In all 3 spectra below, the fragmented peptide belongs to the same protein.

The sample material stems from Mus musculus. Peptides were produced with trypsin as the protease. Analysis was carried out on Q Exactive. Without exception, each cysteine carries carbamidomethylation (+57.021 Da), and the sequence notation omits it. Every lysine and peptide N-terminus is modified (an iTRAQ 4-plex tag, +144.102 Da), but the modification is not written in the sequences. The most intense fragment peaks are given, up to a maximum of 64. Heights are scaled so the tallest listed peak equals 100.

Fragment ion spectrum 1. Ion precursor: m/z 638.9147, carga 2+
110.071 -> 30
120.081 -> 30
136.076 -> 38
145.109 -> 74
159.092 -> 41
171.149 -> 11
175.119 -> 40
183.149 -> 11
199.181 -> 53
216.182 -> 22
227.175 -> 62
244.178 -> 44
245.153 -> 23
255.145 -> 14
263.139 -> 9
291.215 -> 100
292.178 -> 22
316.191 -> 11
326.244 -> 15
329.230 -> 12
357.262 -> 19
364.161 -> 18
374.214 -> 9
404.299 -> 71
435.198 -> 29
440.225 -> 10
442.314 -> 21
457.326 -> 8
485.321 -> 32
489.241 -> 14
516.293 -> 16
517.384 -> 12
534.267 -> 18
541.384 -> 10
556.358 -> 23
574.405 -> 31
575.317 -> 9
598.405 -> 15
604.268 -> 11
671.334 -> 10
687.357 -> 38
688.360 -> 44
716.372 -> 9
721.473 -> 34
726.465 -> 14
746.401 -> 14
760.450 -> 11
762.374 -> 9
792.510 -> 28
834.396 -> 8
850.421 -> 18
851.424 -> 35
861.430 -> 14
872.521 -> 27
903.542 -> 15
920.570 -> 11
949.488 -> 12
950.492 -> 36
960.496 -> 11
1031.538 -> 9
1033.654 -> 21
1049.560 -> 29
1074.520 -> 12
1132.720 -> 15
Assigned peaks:
  291.215 y1 +K
  404.299 y2 +L
  517.384 y3 +I
  574.405 y4 +G
  721.473 y5 +F
  792.510 y6 +A
  920.570 y7 +Q
  1033.654 y8 +I
  244.178 b1 +V
  357.262 b2 +I
  485.321 b3 +Q
  556.358 b4 +A
  760.450 b6 +FG
  903.542 y7-NH3
  216.182 a1
  457.326 a3
  120.081 imm F
  145.109 intact tag
Peptide candidates: {"VIQAFGILK": "99%"}

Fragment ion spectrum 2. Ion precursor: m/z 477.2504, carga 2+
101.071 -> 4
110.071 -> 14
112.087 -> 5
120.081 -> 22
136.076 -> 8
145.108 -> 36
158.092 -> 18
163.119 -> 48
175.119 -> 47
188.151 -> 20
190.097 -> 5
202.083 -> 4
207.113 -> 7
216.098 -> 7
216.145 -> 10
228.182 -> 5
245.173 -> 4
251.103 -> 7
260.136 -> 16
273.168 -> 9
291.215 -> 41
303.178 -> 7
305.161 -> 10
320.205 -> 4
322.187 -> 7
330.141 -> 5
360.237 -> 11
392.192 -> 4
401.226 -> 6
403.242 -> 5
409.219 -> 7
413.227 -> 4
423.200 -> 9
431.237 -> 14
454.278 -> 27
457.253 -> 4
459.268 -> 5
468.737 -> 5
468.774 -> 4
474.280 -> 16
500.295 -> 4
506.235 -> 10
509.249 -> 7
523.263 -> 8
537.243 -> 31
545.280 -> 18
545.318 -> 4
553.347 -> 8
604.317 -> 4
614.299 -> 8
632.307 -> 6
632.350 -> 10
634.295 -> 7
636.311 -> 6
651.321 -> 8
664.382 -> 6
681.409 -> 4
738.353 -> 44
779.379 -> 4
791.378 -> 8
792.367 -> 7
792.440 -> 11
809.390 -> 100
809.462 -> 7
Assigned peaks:
  175.119 y1 +R
  322.187 y2 +F
  409.219 y3 +S
  523.263 y4 +N
  651.321 y5 +Q
  738.353 y6 +S
  216.145 b1 +A
  303.178 b2 +S
  431.237 b3 +Q
  545.280 b4 +N
  632.307 b5 +S
  779.379 b6 +F
  158.092 y1-NH3
  305.161 y2-NH3
  392.192 y3-NH3
  506.235 y4-NH3
  634.295 y5-NH3
  413.227 b3-H2O
  614.299 b5-H2O
  188.151 a1
  403.242 a3
  604.317 a5
  468.737 precursor-NH3^2
  330.141 int. SQN
  101.071 imm Q
  112.087 imm R-NH3
  120.081 imm F
  145.108 intact tag
Peptide candidates: {"ASQNSFR": "99%"}

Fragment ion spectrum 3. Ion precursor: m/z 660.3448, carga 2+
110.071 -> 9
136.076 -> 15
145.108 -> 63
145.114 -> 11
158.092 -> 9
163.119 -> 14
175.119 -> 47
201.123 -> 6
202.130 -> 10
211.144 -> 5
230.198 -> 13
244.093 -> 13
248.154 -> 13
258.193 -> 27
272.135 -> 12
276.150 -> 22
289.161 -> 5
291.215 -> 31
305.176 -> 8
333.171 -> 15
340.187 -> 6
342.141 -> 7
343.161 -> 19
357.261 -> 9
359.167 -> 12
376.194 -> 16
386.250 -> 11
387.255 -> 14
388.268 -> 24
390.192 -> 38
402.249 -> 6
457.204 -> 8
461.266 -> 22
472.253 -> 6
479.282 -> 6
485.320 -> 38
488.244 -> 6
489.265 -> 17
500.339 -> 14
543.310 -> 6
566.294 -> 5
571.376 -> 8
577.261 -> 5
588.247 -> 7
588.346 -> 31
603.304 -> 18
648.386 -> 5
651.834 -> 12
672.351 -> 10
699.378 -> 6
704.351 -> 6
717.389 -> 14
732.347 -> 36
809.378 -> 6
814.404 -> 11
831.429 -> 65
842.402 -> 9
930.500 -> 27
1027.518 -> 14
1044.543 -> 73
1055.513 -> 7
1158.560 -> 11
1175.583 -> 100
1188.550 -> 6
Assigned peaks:
  175.119 y1 +R
  289.161 y2 +N
  376.194 y3 +S
  588.346 y5 +VI
  717.389 y6 +E
  930.500 y8 +VN
  1044.543 y9 +N
  276.150 b1 +M
  390.192 b2 +N
  489.265 b3 +V
  603.304 b4 +N
  732.347 b5 +E
  158.092 y1-NH3
  272.135 y2-NH3
  359.167 y3-NH3
  472.253 y4-NH3
  699.378 y6-H2O
  1027.518 y9-NH3
  248.154 a1
  461.266 a3
  704.351 a5
  651.834 precursor-NH3^2
  201.123 int. IS
  244.093 int. NE
  343.161 int. VNE
  457.204 int. NVNE
  145.108 intact tag
Peptide candidates: {"MNVNEVISNR": "99%"}

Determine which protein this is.
Fumarate hydratase, mitochondrial (Fh, P97807).

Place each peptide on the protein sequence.
ASQNSFR (42-48), VIQAFGILK (89-97), MNVNEVISNR (148-157).

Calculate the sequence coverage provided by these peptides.
26 of 507 residues covered (5%).